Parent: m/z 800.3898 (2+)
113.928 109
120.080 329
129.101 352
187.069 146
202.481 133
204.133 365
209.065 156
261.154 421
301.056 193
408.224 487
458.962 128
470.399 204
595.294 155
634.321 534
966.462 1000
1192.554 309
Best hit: [Gln->pyro-Glu]-QVGEALRNDPEFGGK (90%)
Formula: C69H106N20O24; Monoisotopic mass: 1598.7689 Da; Mass error: -2.4 ppm; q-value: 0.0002; Taxon: Nitrospira moscoviensis; Stretches of unproven order: Q1-D9, P10-E11, G14-K15
Fragment ions:
  120.080 F immonium
  129.101 y1-18
  187.069 int GE
  204.133 y2
  261.154 y3
  408.224 y4
  634.321 y6
  966.462 b9
  1192.554 b11

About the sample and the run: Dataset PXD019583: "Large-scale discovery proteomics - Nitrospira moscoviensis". This sample is of Nitrospira moscoviensis origin. Experimental condition: run type: fraction series; strain: M-1; genome: NZ_CP011801.1; material: cells; medium: NOB mineral salts medium with nitrite; setting: membrane bioreactor, steady state; extract: soluble protein fraction, high pH reversed-phase fractionated; fraction: high pH fraction 2. Cleavage enzyme: trypsin. Source instrument: Q Exactive.